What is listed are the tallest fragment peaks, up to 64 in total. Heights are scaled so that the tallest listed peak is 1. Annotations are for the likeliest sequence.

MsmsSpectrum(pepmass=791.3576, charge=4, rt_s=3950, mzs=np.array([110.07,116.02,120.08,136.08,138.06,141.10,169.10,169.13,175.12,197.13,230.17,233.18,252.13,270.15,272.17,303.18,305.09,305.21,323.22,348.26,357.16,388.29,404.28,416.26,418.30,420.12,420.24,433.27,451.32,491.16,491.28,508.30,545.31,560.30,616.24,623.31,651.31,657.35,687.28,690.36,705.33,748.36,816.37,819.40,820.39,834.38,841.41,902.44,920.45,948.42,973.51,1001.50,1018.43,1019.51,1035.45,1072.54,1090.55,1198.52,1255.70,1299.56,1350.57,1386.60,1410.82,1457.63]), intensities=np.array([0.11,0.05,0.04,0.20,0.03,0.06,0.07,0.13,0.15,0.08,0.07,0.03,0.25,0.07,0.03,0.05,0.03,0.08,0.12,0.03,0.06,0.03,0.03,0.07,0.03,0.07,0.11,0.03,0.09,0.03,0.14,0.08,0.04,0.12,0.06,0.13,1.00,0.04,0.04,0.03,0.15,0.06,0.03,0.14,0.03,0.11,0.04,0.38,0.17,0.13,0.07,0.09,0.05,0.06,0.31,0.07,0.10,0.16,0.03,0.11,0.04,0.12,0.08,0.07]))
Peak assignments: 175.12 y1 +R; 303.18 y2 +Q; 416.26 y3 +L; 545.31 y4 +E; 705.33 y5 +C(cam); 834.38 y6 +E; 948.42 y7 +N; 1035.45 y8 +S; 1198.52 y9 +Y; 1299.56 y10 +T; 1386.60 y11 +S; 1457.63 y12 +A; 420.24 b1 +(tmtpro)-N(deam); 491.28 b2 +A; 651.31 b3 +C(cam); 748.36 b4 +P; 819.40 b5 +A; 920.45 b6 +T; 1019.51 b7 +V; 1090.55 b8 +A; 816.37 y6-H2O; 1018.43 y8-NH3; 902.44 b6-H2O; 1001.50 b7-H2O; 1072.54 b8-H2O; 623.31 a3; 141.10 int PA-CO; 169.10 int PA; 169.13 int PV-CO; 197.13 int PV; 252.13 int PAT-H2O; 270.15 int PAT; 305.09 int C(cam)GS; 357.16 int PVC(cam); 420.12 int C(cam)GSD; 491.16 int SNEC(cam); 616.24 int PVC(cam)GSD; 136.08 Imm-Y; 305.21 intact tag
Shortlist:
- (tmtpro)-N(deam)AC(cam)PATVAPVC(cam)GSDASTYSNEC(cam)ELQR (confidence 0.99)
Error: -0.4 ppm; Backbone bonds with an ion: 20 of 25; Protein match: Agrin (Agrn, P25304); Measured neutral mass: 3161.401 Da; Stretches of unproven order: P9-D14

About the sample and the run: Biological source: Rattus norvegicus. Sample conditions: material: hippocampus; time: young adult (8 weeks old at start); tmt mix: ethanol gavage and water gavage rats; fraction: 9. The peptides result from digestion with trypsin. The instrument in this experiment was Q Exactive HF.